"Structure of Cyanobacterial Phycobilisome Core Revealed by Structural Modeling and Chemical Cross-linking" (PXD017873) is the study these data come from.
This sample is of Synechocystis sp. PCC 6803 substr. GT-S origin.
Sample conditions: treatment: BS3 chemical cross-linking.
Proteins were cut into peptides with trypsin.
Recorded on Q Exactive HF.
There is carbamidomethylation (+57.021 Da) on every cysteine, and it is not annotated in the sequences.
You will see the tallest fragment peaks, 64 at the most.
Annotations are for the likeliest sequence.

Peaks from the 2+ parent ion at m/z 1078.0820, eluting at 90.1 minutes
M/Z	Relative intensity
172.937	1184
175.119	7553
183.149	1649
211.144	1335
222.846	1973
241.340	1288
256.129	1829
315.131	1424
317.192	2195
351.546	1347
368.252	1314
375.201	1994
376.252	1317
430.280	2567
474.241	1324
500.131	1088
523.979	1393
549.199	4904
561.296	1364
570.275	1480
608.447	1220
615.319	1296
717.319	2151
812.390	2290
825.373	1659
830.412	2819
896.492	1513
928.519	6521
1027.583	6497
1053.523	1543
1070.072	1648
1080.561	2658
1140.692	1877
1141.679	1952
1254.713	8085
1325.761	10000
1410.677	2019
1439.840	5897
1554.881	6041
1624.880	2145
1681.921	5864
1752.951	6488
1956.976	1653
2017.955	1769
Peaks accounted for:
175.119	y1
256.129	b3
315.131	NEA internal
317.192	y3
430.280	y4
474.241	b5
717.319	b8
812.390	b9-H2O
830.412	b9
928.519	y9
1027.583	y10
1140.692	y11
1254.713	y12
1325.761	y13
1624.880	y16
1681.921	y17
1752.951	y18
Possible peptides:
  TPGFAGADLANLVNEAALLAAR 99%
Modifications: none
Molecular formula: C95H155N27O30
Monoisotopic mass: 2154.1433 Da
Precursor error: +2.8 ppm
Backbone bonds with an ion: 13 of 21
Species: Synechocystis sp.